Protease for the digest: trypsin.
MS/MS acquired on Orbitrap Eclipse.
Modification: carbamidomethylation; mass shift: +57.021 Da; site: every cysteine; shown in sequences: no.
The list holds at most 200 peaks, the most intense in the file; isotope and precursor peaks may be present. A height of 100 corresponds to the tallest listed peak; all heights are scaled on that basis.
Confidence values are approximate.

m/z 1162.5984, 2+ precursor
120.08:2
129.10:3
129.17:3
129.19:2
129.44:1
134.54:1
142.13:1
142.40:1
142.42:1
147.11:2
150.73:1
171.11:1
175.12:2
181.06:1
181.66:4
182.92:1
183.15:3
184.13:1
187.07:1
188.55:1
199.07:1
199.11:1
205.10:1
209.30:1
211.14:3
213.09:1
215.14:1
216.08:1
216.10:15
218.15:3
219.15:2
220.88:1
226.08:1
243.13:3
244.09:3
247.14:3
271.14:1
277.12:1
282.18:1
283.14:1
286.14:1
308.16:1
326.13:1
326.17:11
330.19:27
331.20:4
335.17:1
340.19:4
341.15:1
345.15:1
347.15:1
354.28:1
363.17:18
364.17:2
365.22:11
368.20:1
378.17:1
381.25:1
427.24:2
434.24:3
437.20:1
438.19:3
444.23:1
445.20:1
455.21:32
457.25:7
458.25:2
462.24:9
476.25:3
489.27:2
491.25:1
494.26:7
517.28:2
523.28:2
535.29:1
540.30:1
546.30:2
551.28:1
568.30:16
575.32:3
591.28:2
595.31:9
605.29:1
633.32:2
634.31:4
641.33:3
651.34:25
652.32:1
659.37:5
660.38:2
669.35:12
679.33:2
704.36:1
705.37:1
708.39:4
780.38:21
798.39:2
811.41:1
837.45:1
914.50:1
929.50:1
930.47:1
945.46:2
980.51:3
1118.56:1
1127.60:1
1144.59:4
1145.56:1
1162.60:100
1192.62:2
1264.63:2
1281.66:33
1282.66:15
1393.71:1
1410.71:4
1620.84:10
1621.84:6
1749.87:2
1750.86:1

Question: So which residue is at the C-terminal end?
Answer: R = arginine.

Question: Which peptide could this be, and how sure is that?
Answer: SQFVIEPLEPGFGYTLGNSLR
Estimated probability: 99%

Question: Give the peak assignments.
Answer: 1162.60 parent^2, 1281.66 y12, 363.17 b3, 216.10 b2, 1282.66 y12 isotope, 1620.84 y15, 462.24 b4, 494.26 PLEPG internal, 1621.84 y15 isotope, 659.37 y6, 340.19 IEP internal, 1410.71 y13, 980.51 y9, 434.24 a4, 641.33 y12^2, 575.32 b5, 546.30 y5, 120.08 imm. F, 1749.87 y16, 489.27 y4, 175.12 y1, 1264.63 y12-17, 364.17 b3 isotope, 335.17 a3, 199.07 b2-17, 1750.86 y16 isotope, 704.36 b6, 445.20 b4-17, 1127.60 y10, 705.37 b6 isotope, 444.23 b4-18, 914.50 b8, 345.15 b3-18

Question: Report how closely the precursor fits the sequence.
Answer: Theory gives m/z 1162.5997; the error is then -1.1 ppm.

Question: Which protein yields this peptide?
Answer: DNA-directed RNA polymerase subunit alpha (rpoA, P9WGZ1), residues 19 to 39.